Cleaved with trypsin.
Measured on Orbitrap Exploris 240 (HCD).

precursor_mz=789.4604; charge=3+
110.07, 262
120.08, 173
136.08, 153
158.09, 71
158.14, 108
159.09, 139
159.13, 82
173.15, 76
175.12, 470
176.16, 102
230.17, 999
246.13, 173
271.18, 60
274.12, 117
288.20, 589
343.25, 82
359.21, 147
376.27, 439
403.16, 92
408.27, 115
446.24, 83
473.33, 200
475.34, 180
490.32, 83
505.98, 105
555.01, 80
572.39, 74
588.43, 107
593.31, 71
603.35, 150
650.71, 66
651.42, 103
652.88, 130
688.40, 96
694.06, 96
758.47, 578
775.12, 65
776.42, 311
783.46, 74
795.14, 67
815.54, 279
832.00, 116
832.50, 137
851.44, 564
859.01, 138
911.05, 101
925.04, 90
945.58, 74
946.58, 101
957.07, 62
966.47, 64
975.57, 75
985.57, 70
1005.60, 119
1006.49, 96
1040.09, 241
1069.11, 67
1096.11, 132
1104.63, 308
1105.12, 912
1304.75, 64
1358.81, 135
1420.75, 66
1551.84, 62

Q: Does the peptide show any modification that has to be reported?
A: Yes, this peptide has a TMT 6/10/11-plex tag on the N-terminus, a TMT 6/10/11-plex tag on K2 and a TMT 6/10/11-plex tag on K4.

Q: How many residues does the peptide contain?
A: 13 amino acid residues.

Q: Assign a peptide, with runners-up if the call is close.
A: [TMT6plex]-LK[TMT6plex]DK[TMT6plex]EVDFWTELR
Confidence: confident

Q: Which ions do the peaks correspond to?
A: 120.08 immonium F | 158.09 y1-NH3 | 159.09 immonium W | 175.12 y1 | 230.17 intact tag | 271.18 y2-NH3 | 288.20 y2 | 343.25 b1 | 408.27 b3^2 | 651.42 b5^2 | 758.47 b7^2 | 776.42 y10^2 | 783.46 prec-H2O^3 | 815.54 b3 | 832.00 b8^2 | 832.50 b8^2 iso1 | 851.44 y6 | 925.04 b9^2 | 966.47 y7 | 975.57 b10^2 | 1040.09 b11^2 | 1551.84 y10

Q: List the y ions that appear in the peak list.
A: y1, y2, y6, y7 and y10.